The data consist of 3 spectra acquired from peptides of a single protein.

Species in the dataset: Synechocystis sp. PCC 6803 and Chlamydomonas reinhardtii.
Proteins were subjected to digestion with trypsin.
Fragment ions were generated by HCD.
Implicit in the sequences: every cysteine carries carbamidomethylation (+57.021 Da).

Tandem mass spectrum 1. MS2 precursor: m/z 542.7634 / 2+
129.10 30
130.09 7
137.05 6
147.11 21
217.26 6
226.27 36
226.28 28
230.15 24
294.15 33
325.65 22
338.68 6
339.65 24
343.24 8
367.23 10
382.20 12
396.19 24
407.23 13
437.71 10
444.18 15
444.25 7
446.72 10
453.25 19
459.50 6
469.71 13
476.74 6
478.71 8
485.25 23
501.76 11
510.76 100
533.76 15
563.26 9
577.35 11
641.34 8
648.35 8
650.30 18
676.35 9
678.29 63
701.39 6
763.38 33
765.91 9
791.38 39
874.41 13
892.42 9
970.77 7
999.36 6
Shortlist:
#1 DGDRPHLM(+15.99)K (99%)
Marked peaks:
129.10 y1-H2O
130.09 y1-NH3
147.11 y1
230.15 y2-CH4SO
294.15 y2
339.65 b6 2+
343.24 y3-CH4SO
396.19 b7 2+
407.23 y3
444.18 b4
453.25 y8-CH4SO 2+
469.71 b8 2+
476.74 y8-NH3 2+
485.25 y8 2+
510.76 p-CH4SO 2+
533.76 p-H2O 2+
577.35 y5-CH4SO
641.34 y5
650.30 a6
678.29 b6
763.38 a7
791.38 b7
874.41 b8-CH4SO

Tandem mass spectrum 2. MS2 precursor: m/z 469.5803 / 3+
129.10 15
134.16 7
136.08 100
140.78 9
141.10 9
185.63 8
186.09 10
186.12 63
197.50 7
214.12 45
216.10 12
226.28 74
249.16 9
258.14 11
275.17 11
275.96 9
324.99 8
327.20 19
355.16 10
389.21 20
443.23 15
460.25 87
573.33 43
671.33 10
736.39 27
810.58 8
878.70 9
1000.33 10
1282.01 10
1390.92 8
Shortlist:
#1 NVLSQEYIANQK (99%)
Marked peaks:
129.10 y1-H2O
136.08 imm(Y)
186.09 internal AN
186.12 a2
214.12 b2
216.10 internal SQ
258.14 y2-NH3
275.17 y2
327.20 b3
389.21 y3
443.23 y4-NH3
460.25 y4
573.33 y5
671.33 b6
736.39 y6

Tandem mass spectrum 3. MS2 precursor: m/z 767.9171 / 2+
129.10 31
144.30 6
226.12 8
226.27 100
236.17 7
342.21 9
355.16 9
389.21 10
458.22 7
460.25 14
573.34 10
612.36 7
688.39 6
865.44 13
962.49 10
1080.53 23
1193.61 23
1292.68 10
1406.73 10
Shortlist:
#1 KNVLSQEYIANQK (99%)
Marked peaks:
129.10 y1-H2O
226.12 b2-NH3
342.21 b3
389.21 y3
460.25 y4
573.34 y5
865.44 y7
962.49 b8
1080.53 y9
1193.61 y10
1292.68 y11
1406.73 y12

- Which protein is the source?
  Uncharacterized protein (CHLRE_01g011000v5, A8HP90, Chlamydomonas reinhardtii).

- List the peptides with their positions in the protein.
  KNVLSQEYIANQK (176-188), NVLSQEYIANQK (177-188), DGDRPHLMK (214-222).

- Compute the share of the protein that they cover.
  In residues: 22 of 223, or 10%.